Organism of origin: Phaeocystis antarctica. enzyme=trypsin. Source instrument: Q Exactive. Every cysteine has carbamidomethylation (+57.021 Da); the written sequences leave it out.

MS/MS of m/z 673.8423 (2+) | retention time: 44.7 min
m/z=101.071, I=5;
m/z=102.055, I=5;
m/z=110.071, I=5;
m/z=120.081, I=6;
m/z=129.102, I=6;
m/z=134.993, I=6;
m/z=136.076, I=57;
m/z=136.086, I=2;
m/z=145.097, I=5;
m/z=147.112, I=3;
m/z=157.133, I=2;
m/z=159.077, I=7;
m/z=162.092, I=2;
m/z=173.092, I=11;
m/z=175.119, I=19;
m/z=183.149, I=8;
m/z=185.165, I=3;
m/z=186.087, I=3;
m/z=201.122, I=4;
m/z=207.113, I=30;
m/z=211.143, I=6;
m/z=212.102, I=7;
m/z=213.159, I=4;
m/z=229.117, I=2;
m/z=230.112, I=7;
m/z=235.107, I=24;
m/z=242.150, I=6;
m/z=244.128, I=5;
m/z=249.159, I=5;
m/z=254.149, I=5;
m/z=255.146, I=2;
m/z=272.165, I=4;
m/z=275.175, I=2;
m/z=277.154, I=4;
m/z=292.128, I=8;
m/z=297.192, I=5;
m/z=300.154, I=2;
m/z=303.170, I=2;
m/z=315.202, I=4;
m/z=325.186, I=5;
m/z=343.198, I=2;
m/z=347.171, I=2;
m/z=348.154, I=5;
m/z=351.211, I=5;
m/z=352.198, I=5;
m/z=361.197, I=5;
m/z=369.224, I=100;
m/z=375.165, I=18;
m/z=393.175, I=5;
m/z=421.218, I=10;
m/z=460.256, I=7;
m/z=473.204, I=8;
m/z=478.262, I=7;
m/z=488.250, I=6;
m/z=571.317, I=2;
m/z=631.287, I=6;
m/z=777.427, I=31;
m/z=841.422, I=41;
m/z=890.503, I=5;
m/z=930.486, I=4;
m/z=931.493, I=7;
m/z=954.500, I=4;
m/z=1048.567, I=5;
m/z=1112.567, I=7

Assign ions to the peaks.
175.119  y1
369.224  y3
631.287  y5
841.422  y7
421.218  y7++
954.500  y8
1112.567  y10
235.107  b2
292.128  b3
393.175  b4
255.146  y2-NH3
351.211  y3-H2O
352.198  y3-NH3
777.427  y7-CH4SO
890.503  y8-CH4SO
375.165  b4-H2O
488.250  b5-H2O
207.113  a2
159.077  int(GT)
183.149  int(LP-CO)
211.143  int(LP)
212.102  int(AGT-H2O)
230.112  int(AGT)
343.198  int(AGTL)
473.204  int(PIM[Oxidation]D)
136.076  imm(Y)

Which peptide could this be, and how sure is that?
YAGTLPIM[Oxidation]DPPR [confident]